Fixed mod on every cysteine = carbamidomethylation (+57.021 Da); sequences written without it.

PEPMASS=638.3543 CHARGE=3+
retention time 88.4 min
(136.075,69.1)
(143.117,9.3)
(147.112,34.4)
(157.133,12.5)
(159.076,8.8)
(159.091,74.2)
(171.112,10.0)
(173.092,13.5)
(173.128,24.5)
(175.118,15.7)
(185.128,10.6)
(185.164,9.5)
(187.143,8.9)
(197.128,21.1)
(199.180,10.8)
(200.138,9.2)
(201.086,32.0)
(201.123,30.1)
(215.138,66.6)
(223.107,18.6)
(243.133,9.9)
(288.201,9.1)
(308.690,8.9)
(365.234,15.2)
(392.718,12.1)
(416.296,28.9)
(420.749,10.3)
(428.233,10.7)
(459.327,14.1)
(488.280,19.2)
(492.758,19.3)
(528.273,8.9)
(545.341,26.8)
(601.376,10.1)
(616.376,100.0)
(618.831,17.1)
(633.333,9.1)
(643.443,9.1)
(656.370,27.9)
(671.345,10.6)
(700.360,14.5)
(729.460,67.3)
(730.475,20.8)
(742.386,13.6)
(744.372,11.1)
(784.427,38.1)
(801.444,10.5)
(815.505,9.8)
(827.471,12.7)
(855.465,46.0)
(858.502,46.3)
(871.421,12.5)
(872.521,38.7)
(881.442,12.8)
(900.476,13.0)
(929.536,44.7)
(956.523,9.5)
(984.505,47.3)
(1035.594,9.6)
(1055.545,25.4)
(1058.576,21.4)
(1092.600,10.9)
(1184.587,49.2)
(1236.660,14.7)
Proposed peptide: LSARLDQAEAEIAELRK
Certainty: 99%
PTMs: none
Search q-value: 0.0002
Assigned peaks: 147.112 (y1+); 157.133 (int IA-CO); 159.076 (int SA); 173.092 (int AE-CO); 173.128 (a2+); 185.128 (int IA); 200.138 (y3-NH3++); 201.086 (int AE); 201.123 (b2+); 215.138 (int EI-CO); 243.133 (int EI); 308.690 (y5++); 365.234 (y6++); 392.718 (b7++); 416.296 (y3+); 420.749 (y7-H2O++); 428.233 (b8++); 492.758 (b9++); 528.273 (b10++); 545.341 (y4+); 616.376 (y5+); 656.370 (b6+); 729.460 (y6+); 784.427 (b7+); 827.471 (a8+); 855.465 (b8+); 858.502 (y7+); 900.476 (y16++); 929.536 (y8+); 984.505 (b9+); 1055.545 (b10+); 1058.576 (y9+); 1184.587 (b11+)

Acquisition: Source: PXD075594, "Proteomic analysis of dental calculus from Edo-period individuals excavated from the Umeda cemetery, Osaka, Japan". Recorded for this sample: organism: Homo sapiens; material: dental calculus (archaeological). Enzymatic digestion was performed using trypsin. Setup: Q Exactive Plus, HCD.